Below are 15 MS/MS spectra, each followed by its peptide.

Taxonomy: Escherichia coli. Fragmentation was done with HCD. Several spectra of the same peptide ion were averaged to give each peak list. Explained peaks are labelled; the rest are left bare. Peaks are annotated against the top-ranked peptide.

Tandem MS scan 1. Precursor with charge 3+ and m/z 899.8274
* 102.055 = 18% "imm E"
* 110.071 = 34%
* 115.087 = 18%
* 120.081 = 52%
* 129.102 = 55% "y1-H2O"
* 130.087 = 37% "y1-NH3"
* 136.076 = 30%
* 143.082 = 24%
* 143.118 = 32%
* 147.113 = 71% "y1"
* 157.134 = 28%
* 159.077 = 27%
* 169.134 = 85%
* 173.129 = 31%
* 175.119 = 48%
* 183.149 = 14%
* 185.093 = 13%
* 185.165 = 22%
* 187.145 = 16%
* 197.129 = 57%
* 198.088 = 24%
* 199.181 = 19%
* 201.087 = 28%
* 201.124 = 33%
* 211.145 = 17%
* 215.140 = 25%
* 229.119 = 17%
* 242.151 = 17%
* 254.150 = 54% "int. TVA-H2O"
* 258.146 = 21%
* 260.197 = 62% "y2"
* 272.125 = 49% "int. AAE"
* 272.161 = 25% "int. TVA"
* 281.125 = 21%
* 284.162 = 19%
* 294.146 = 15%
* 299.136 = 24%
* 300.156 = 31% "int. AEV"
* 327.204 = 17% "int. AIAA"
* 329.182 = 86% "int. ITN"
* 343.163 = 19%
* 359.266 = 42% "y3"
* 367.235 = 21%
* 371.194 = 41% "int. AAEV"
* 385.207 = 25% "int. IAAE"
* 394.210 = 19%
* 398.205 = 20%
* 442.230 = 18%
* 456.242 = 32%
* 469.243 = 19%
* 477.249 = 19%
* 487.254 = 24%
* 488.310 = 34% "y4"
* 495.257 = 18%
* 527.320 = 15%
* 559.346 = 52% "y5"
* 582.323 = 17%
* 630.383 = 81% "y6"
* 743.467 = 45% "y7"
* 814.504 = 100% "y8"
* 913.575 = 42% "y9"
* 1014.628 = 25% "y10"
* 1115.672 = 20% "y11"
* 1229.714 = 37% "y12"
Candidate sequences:
- TC[Carbamidomethyl]PKACIGIITNPVNTTVAIAAEVLK, probability 0.90
Modified residues: carbamidomethylation on C2; Elemental formula: C118H205N31O36S2; Taxon: Escherichia coli

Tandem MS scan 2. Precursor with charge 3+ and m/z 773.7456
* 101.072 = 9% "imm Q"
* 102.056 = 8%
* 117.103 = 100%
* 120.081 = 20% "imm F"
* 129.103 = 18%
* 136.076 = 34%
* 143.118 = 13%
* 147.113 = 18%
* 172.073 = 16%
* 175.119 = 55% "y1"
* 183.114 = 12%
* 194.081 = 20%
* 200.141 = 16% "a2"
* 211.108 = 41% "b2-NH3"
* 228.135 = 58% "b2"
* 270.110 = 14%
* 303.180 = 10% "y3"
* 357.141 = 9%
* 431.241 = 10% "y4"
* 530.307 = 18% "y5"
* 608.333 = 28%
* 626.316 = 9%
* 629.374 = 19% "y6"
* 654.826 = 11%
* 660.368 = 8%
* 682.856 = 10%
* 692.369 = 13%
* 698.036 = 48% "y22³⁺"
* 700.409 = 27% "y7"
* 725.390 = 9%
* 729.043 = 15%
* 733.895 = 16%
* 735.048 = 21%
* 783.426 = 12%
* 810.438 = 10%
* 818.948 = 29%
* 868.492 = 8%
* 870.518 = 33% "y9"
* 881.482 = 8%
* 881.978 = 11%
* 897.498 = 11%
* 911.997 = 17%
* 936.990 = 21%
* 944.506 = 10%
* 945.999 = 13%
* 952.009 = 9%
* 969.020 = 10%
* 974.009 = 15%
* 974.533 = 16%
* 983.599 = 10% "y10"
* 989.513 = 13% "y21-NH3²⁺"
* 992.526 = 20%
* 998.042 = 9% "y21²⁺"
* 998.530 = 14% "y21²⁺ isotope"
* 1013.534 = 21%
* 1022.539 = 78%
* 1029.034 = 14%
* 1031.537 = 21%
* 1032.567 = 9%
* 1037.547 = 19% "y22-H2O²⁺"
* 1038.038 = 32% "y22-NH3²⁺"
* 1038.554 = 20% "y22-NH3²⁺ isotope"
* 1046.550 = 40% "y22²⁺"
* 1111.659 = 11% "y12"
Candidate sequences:
- VQPGDSVAVFGLGAIGLAVVQGAR with a potassium ion in place of a proton (+37.956 Da); the site is not settled, probability 0.90
Taxon: Escherichia coli

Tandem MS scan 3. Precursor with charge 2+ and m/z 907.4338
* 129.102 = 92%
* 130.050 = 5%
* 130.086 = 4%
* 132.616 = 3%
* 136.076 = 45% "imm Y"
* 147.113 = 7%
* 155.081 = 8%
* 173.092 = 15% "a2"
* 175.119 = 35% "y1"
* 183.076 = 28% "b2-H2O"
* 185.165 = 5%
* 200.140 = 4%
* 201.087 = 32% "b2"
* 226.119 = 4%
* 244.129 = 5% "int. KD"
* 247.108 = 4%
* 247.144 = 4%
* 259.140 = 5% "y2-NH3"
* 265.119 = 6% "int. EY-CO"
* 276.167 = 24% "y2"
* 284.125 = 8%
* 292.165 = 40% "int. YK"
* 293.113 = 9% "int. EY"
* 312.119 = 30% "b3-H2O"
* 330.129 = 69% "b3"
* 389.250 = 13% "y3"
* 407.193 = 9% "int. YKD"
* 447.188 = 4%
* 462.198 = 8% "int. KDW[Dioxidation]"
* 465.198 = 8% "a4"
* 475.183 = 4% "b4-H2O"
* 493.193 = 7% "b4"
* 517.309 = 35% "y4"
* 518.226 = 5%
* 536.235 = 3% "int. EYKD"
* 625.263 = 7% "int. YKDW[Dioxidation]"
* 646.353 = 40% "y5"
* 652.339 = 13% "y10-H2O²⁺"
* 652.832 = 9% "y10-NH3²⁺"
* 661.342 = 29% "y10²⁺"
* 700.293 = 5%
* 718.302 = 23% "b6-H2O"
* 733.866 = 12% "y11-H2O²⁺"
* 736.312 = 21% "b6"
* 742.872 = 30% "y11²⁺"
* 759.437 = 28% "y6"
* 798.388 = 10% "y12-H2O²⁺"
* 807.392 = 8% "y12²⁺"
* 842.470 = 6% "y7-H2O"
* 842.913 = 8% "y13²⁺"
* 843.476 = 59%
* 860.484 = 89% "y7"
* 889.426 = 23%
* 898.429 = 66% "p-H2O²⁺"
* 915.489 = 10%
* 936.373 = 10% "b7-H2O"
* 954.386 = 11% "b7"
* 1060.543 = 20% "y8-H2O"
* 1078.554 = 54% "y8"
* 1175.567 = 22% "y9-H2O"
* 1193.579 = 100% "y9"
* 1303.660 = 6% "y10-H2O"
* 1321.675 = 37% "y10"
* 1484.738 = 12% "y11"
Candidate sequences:
- EAEYKDW[Dioxidation]TIEQITR, probability 0.99
Modified residues: dioxidation on W7; Elemental formula: C79H120N20O29; Taxon: Escherichia coli

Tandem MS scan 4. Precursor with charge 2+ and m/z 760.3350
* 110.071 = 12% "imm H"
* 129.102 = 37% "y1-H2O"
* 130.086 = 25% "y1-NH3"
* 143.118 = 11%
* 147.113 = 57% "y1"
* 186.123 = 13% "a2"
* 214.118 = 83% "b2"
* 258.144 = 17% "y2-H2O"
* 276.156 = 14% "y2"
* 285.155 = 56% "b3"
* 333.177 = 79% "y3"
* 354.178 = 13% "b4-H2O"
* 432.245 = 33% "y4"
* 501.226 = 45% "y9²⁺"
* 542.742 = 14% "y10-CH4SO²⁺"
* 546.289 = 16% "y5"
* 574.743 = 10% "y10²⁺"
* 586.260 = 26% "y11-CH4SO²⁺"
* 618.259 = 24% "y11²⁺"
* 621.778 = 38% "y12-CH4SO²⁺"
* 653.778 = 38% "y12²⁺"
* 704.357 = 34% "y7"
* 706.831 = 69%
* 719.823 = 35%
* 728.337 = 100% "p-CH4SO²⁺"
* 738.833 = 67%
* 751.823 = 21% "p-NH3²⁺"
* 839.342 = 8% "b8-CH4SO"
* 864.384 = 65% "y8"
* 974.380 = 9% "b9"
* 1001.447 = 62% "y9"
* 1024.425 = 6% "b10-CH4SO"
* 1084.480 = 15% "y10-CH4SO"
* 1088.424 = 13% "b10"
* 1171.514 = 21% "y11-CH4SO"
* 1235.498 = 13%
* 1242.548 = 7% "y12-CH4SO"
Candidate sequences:
- [Carbamyl]-GIASM[Oxidation]HC[Carbamidomethyl]SANVGEK, probability 0.99
Modified residues: carbamylation on the N-terminus, oxidation on M5 and carbamidomethylation on C7; Elemental formula: C59H98N20O23S2; Taxon: Escherichia coli

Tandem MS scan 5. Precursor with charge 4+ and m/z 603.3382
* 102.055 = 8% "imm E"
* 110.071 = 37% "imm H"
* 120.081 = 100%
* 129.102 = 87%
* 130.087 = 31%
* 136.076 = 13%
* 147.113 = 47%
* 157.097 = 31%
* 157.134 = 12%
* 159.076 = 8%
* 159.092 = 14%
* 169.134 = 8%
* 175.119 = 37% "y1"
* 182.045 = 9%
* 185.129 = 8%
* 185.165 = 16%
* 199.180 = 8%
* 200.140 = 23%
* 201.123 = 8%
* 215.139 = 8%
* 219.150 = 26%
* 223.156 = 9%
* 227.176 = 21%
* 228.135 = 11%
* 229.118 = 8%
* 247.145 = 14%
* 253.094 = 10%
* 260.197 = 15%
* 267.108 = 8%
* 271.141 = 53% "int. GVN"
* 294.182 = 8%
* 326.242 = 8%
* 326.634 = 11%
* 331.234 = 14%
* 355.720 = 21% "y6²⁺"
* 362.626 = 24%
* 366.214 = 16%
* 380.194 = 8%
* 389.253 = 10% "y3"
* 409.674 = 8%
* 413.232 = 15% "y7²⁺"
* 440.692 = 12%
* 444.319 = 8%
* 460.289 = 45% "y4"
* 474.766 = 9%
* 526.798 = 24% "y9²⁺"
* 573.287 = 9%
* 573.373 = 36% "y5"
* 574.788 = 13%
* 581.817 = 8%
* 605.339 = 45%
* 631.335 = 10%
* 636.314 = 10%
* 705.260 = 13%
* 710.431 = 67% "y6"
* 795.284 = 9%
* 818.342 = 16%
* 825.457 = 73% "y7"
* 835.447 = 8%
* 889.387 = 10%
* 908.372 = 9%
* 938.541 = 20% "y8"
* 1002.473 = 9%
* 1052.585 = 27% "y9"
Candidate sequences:
- M[Oxidation]RIVM[Oxidation]AELLLGVNIDHIATLR, probability 0.90
Modified residues: oxidation on M1 and oxidation on M5; Elemental formula: C105H184N30O30S2

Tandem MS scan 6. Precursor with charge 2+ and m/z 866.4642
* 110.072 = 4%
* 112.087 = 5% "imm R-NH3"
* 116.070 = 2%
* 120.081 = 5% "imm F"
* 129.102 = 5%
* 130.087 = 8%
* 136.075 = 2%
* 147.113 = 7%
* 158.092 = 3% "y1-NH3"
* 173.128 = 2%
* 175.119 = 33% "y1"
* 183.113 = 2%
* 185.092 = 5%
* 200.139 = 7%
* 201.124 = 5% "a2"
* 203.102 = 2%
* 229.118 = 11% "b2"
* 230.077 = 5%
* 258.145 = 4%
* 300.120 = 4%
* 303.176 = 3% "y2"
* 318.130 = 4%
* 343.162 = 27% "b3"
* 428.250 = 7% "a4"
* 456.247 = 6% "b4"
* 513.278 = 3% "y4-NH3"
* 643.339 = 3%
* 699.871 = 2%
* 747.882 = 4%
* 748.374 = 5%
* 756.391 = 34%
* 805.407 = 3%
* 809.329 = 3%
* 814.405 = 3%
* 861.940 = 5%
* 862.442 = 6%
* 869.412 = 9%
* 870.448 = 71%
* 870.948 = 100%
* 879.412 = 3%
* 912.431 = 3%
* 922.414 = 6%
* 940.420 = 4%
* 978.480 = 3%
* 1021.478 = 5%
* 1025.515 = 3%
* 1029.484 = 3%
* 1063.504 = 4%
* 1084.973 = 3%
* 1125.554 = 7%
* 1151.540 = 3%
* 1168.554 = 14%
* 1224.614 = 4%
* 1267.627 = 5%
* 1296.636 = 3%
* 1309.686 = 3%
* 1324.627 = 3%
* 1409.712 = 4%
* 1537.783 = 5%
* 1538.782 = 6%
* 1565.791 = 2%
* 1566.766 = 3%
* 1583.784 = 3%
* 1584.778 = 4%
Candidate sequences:
- LDNLVFIINC[Carbamidomethyl]NLQR, probability 0.90
Modified residues: carbamidomethylation on C10; Elemental formula: C76H126N22O22S

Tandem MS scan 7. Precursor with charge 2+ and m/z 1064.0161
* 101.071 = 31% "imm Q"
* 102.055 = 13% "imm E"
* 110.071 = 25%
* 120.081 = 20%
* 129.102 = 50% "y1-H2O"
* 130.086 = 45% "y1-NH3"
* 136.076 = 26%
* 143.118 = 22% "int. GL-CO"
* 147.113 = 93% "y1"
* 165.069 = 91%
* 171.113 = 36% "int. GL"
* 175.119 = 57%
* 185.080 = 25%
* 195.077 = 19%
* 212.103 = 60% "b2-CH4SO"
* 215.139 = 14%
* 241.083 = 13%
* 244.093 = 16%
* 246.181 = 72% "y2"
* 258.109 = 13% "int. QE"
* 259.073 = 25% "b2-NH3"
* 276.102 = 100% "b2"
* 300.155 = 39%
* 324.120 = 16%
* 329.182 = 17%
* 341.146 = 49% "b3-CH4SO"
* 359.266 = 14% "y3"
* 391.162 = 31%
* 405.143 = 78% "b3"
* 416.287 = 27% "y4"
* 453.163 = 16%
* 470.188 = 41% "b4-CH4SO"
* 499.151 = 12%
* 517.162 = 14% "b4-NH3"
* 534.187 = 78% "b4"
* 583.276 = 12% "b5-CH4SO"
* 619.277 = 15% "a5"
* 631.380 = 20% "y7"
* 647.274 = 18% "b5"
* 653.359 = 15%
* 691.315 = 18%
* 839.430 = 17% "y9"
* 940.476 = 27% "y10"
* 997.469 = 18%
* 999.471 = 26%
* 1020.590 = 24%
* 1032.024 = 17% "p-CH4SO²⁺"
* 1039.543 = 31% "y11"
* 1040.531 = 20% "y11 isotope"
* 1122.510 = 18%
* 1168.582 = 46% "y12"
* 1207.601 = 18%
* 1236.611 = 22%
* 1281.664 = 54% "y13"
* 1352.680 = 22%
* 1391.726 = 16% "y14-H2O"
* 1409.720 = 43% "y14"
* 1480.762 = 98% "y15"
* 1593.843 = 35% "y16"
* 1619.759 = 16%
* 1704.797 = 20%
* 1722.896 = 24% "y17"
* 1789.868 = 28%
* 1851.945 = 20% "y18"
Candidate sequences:
- M[Oxidation]QEEIAQLEVTGESGAGLVK + a sodium ion in place of a proton (+21.982 Da) (site open), probability 0.99
Taxon: Escherichia coli

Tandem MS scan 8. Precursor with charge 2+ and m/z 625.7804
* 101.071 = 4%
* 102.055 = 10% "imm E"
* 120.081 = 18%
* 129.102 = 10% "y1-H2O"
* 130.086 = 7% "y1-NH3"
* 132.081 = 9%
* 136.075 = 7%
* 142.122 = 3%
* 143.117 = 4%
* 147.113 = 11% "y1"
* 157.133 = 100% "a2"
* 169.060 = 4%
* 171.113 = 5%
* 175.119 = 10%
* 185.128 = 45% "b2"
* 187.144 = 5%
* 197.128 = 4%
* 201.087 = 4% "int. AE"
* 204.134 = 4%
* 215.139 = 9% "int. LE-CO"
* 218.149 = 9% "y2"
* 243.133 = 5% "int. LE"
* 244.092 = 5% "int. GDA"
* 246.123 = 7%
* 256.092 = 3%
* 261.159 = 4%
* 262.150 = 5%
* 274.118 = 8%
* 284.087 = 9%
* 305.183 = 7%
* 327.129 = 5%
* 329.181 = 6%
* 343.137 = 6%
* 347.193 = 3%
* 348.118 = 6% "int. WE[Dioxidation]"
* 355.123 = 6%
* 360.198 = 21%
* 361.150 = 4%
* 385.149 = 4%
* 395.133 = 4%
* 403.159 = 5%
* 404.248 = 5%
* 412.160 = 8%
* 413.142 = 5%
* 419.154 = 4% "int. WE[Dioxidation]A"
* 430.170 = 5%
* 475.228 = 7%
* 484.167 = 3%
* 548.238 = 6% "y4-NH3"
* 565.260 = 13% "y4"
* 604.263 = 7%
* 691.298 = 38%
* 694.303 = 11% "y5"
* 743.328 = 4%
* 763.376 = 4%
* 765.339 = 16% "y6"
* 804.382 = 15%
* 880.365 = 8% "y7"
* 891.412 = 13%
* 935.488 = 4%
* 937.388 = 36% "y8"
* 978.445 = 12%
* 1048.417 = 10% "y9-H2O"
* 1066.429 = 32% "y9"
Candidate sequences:
- ALEGDAEWE[Dioxidation]AK, probability 0.99
Modified residues: dioxidation on E9; Elemental formula: C53H79N13O22

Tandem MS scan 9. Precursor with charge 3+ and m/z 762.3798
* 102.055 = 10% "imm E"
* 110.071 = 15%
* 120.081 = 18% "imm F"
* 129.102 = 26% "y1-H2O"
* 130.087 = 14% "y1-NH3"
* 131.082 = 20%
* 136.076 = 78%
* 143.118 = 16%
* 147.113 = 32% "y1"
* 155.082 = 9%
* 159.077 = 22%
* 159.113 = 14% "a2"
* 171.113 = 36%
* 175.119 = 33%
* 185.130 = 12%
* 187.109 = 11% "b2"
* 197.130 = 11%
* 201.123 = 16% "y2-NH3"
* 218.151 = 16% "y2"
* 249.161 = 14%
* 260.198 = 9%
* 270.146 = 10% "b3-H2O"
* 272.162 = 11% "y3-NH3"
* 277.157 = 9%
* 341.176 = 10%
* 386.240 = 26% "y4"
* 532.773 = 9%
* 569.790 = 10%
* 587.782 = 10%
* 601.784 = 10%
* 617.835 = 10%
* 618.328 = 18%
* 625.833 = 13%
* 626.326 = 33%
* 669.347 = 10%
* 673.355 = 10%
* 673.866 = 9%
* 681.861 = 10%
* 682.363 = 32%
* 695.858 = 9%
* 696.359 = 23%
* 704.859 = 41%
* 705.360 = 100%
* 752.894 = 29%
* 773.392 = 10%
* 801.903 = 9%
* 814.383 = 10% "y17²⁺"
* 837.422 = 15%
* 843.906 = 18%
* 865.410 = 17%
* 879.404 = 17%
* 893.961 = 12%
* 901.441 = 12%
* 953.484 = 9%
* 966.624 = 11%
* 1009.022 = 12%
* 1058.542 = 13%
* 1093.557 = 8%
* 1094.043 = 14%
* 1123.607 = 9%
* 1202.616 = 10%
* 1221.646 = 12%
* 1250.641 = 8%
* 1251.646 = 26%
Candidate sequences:
- VSTGSLIMVFEVAGEAGAAAPAAK + a potassium ion in place of a proton (+37.956 Da) (site open), probability 0.90
Taxon: Escherichia coli

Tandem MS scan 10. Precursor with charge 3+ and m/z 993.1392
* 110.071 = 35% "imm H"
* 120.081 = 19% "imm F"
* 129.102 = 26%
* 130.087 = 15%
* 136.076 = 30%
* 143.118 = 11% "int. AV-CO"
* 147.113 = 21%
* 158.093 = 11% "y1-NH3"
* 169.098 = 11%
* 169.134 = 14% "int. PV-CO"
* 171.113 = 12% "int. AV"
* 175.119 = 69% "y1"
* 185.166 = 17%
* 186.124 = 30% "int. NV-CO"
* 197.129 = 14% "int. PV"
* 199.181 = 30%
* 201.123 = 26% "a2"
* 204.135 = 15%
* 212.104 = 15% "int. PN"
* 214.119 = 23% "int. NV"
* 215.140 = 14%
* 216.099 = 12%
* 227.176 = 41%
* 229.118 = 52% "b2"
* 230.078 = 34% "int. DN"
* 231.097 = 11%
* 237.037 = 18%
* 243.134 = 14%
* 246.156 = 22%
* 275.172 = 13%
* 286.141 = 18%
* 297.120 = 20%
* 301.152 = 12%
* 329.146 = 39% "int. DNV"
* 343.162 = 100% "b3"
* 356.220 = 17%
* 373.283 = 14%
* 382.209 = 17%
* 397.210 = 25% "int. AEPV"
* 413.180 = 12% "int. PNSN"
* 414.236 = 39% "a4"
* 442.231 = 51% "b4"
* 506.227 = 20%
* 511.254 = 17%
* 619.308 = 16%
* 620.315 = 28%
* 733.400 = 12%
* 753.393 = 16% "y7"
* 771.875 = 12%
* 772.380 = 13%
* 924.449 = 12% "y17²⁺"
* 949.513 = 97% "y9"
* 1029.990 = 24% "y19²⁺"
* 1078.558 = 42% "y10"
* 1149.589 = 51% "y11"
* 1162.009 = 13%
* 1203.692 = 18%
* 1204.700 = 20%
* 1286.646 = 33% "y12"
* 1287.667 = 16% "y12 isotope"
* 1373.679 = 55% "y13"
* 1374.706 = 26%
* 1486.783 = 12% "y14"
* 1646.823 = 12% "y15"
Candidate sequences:
- IDNVLVC[Hex]PNSNC[Carbamidomethyl]ISHAEPVSSSFAVR, probability 0.99
Modified residues: a hexose on C7 and carbamidomethylation on C12; Elemental formula: C125H201N35O45S2; Taxon: Escherichia coli

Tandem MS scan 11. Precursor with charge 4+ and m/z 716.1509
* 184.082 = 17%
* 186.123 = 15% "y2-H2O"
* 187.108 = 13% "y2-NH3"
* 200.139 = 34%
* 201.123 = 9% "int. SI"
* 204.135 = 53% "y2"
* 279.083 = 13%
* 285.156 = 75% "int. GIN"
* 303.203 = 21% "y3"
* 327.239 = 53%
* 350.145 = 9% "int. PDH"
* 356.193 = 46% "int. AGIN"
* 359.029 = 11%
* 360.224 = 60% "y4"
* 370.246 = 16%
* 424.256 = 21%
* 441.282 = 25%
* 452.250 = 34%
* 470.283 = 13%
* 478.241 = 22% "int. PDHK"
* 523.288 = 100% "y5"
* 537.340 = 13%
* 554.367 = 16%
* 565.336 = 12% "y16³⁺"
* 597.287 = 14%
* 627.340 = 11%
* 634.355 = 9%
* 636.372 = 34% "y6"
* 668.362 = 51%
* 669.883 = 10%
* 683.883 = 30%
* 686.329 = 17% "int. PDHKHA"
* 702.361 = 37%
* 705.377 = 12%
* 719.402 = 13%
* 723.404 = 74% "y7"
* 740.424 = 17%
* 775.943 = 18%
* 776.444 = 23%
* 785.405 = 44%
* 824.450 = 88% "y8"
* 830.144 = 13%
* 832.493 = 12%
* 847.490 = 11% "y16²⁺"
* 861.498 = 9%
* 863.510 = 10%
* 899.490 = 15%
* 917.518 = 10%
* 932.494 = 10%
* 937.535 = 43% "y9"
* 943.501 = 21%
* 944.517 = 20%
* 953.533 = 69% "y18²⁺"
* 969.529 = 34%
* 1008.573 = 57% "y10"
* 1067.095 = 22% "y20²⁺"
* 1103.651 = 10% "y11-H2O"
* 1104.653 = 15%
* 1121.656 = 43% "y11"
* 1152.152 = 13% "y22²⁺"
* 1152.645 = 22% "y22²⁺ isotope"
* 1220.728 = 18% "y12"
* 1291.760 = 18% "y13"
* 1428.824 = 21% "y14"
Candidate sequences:
- M[Oxidation]ARIAGINIPDHKHAVIALTSIYGVGK, probability 0.99
Modified residues: oxidation on M1; Elemental formula: C128H213N37O35S; Taxon: Escherichia coli

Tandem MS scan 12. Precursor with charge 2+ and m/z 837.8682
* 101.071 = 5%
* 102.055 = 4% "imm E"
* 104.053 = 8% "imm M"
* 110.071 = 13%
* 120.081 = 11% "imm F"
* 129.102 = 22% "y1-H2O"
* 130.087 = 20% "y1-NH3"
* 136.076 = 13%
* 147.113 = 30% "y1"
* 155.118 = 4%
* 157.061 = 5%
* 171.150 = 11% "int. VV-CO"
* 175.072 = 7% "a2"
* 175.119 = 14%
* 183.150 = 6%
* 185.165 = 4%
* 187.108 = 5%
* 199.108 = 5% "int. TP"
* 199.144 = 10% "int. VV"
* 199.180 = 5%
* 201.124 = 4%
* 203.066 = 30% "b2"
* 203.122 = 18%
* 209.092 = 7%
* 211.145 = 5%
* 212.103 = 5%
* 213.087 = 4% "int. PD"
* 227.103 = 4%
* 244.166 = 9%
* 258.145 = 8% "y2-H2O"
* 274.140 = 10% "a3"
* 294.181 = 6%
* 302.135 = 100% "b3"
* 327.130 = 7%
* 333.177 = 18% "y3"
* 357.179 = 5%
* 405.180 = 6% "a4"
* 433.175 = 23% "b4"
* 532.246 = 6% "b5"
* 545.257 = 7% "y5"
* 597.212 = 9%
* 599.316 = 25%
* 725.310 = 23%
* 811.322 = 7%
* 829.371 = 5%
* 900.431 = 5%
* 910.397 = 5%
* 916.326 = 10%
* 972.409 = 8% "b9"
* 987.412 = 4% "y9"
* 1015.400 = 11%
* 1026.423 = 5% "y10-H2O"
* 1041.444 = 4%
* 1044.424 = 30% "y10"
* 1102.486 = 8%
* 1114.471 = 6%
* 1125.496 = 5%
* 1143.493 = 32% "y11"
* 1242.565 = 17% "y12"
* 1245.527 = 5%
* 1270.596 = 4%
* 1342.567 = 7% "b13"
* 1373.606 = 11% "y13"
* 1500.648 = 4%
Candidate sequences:
- SDVMVVGFDGTPDGEK and a sodium ion in place of a proton (+21.982 Da), position not fixed by the fragments, probability 0.99
Taxon: Escherichia coli

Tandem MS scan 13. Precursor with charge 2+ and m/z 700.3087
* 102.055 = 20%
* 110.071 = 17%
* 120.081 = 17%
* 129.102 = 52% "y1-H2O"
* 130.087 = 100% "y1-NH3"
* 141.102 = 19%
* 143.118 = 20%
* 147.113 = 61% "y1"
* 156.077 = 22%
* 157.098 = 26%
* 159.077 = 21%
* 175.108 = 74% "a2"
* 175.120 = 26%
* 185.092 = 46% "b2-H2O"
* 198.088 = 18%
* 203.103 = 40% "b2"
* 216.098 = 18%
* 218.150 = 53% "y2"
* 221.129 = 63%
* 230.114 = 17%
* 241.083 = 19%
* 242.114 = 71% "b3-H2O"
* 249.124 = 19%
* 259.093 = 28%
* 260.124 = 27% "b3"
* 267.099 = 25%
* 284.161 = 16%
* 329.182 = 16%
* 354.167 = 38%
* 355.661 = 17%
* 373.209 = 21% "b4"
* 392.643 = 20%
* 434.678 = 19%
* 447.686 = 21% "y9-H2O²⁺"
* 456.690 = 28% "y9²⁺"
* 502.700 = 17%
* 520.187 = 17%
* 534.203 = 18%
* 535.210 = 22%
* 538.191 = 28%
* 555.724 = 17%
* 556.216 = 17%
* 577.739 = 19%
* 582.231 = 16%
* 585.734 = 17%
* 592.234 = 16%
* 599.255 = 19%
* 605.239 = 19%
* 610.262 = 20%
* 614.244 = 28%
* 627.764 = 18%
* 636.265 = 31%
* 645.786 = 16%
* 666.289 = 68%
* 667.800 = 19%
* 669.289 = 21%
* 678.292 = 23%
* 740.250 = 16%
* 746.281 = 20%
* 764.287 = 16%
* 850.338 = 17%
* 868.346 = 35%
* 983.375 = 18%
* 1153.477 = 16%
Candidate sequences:
- TTGLDSDQGPTAAK with a potassium ion in place of a proton (+37.956 Da); the site is not settled, probability 0.90
Taxon: Escherichia coli

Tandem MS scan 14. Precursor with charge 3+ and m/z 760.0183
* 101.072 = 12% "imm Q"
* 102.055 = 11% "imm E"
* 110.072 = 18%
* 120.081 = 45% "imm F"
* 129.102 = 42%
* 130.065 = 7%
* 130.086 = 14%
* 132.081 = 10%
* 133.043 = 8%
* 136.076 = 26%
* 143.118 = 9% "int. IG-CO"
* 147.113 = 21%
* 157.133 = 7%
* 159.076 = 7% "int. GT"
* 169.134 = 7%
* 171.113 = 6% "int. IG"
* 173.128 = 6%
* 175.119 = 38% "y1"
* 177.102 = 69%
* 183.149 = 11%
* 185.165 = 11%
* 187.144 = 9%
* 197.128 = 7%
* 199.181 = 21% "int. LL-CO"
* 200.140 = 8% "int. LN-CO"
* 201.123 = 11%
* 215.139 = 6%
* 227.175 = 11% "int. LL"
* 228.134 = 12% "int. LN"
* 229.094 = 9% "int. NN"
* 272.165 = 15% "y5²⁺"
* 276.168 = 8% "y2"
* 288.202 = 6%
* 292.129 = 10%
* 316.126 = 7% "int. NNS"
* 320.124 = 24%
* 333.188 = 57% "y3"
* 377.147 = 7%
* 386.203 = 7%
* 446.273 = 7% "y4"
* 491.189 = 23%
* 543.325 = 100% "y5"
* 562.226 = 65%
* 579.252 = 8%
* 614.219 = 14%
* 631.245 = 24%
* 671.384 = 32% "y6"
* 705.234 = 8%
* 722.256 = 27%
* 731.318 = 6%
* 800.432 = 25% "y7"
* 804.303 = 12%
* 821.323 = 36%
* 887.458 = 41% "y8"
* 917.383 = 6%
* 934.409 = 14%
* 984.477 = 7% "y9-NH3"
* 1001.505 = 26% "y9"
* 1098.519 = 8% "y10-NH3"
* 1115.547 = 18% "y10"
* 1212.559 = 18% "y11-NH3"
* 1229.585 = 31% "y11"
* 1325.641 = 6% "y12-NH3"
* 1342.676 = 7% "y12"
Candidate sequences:
- [Carboxymethyl]-FDGNAC[Carboxymethyl]VLLNNNSEQPIGTR, probability 0.99
Modified residues: carboxymethylation on the N-terminus and carboxymethylation on C6; Elemental formula: C94H148N28O36S; Taxon: Escherichia coli

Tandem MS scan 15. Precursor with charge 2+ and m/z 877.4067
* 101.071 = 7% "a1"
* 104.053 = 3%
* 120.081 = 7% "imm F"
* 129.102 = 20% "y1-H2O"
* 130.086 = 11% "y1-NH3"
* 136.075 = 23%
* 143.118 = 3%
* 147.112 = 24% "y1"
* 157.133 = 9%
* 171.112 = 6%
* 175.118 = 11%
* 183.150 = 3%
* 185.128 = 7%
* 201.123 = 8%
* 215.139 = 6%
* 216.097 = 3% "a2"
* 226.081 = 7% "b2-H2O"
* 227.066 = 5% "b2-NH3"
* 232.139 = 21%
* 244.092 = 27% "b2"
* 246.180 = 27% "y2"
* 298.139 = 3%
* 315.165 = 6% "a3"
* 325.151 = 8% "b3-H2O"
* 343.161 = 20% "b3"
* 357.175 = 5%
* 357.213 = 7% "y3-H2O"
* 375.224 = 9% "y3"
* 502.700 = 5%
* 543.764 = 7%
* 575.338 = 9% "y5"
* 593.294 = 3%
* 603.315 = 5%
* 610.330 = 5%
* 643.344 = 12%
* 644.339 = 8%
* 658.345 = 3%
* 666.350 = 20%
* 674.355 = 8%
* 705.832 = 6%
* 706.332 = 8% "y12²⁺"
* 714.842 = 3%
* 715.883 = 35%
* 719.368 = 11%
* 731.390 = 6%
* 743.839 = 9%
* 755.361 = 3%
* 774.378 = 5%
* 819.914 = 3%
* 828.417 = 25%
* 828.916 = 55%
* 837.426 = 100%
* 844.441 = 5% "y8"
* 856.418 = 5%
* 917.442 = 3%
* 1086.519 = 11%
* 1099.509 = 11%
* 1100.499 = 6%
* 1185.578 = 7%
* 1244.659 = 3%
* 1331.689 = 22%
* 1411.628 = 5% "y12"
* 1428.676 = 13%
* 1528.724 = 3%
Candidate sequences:
- QDVPS[Sulfo]FRPGDTVEVK, probability 0.99
Modified residues: sulfation on S5; Elemental formula: C73H116N20O28S; Taxon: Escherichia coli